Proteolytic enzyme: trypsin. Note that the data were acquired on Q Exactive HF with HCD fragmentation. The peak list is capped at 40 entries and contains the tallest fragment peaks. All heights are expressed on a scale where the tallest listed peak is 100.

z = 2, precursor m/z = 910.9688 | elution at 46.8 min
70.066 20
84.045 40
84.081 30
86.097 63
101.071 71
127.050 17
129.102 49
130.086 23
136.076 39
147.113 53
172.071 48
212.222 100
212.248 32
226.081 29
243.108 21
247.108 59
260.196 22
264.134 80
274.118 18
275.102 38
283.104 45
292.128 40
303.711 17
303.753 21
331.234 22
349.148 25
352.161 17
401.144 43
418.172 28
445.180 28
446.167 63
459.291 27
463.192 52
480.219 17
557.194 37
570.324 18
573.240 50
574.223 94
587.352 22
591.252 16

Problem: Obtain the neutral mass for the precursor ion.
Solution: 1819.923 Da = 2 × (m/z − 1.00728).

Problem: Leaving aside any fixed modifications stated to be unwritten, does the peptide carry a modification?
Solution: No modification to report.

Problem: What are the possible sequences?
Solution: QYGNQPGVGYGIQQALK, high, 99%

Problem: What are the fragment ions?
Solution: 70.066 -> imm(P) | 84.045 -> imm(Q-NH3) | 84.081 -> imm(K-NH3) | 86.097 -> imm(L/I) | 101.071 -> a_1 | 129.102 -> y_1-H2O | 130.086 -> y_1-NH3 | 136.076 -> imm(Y) | 147.113 -> y_1 | 172.071 -> int GN | 243.108 -> int NQ | 260.196 -> y_2 | 264.134 -> a_2 | 274.118 -> b_2-H2O | 275.102 -> b_2-NH3 | 292.128 -> b_2 | 331.234 -> y_3 | 349.148 -> b_3 | 445.180 -> b_4-H2O | 446.167 -> b_4-NH3 | 459.291 -> y_4 | 463.192 -> b_4 | 570.324 -> y_5-NH3 | 573.240 -> b_5-H2O | 574.223 -> b_5-NH3 | 587.352 -> y_5 | 591.252 -> b_5

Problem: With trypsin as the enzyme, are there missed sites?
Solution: None were missed.

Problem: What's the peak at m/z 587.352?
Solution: The peak at m/z 587.352 is assigned to y_5, which represents the last 5 residues (QQALK), charge 1+.